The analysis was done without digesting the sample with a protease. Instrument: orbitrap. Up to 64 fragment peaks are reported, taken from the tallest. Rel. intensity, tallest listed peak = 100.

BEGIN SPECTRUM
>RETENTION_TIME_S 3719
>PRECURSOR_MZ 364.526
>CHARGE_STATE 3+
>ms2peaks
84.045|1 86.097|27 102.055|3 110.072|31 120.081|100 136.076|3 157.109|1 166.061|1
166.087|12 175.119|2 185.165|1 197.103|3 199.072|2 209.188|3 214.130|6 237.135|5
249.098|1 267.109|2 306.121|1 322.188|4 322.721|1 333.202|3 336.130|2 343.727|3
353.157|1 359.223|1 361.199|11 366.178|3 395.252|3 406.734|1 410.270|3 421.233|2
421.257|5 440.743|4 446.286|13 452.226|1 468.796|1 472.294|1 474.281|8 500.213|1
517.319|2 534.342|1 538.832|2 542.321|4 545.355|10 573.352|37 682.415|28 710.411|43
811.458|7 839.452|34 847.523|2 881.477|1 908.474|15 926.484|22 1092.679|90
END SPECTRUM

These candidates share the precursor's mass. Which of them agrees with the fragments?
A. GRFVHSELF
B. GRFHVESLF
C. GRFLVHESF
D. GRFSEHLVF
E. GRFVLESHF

Pick C, GRFLVHESF.

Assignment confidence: near certain, 99%
Ion assignments: 166.09 is y1 | 214.13 is b2 | 361.20 is b3 | 474.28 is b4 | 573.35 is b5 | 710.41 is b6 | 839.45 is b7 | 926.48 is b8 | 197.10 is b2-NH3 | 908.47 is b8-H2O | 333.20 is a3 | 446.29 is a4 | 545.36 is a5 | 682.42 is a6 | 811.46 is a7 | 237.14 is internal VH | 249.10 is internal HE-H2O | 267.11 is internal HE | 366.18 is internal VHE | 84.05 is imm. E-H2O | 86.10 is imm. L/I | 102.06 is imm. E | 110.07 is imm. H | 120.08 is imm. F